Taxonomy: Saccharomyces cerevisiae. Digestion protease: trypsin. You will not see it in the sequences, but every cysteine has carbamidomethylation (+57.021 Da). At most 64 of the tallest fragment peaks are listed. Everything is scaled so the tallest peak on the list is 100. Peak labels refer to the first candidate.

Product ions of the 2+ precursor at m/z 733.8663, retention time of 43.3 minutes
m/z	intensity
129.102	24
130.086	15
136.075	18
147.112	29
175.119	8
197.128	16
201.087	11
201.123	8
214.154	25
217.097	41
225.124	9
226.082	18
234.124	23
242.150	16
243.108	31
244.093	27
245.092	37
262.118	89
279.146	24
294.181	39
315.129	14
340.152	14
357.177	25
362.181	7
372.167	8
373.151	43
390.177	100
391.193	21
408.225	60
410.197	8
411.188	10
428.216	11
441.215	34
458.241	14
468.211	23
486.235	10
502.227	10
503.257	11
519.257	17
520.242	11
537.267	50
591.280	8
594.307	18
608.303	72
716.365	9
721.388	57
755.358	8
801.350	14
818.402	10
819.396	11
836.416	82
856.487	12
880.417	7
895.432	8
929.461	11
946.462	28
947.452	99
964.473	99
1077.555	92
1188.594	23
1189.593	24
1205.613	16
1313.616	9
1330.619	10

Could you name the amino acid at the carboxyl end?
Lysine, K.

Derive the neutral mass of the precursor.
From (m/z − 1.00728) × 2 we get 1465.718 Da.

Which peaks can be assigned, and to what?
mz,ion
129.102,y1-H2O
130.086,y1-NH3
147.112,y1
201.087,int. AE
214.154,int. QI-CO
234.124,a2
242.150,int. QI
243.108,int. NQ
244.093,int. QD
245.092,b2-NH3
262.118,b2
294.181,y2
315.129,int. AEN
357.177,int. IQD
362.181,a3
372.167,b3-H2O
373.151,b3-NH3
390.177,b3
391.193,y3-NH3
408.225,y3
410.197,y7-NH3^2+
428.216,int. QDLA
486.235,b4-NH3
503.257,b4
519.257,y4-H2O
520.242,y4-NH3
537.267,y4
591.280,y5-NH3
594.307,y10-H2O^2+
608.303,y5
721.388,y6
818.402,y7-H2O
819.396,y7-NH3
836.416,y7
946.462,y8-H2O
947.452,y8-NH3
964.473,y8
1077.555,y9
1188.594,y10-NH3
1189.593,y10-NH3 isotope
1205.613,y10

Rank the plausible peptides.
FNQIQDLAENFK
Confidence in the match: almost certain, 99%

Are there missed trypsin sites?
Zero.

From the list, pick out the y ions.
y1, y2, y3, y4, y5, y6, y7, y8, y9 and y10.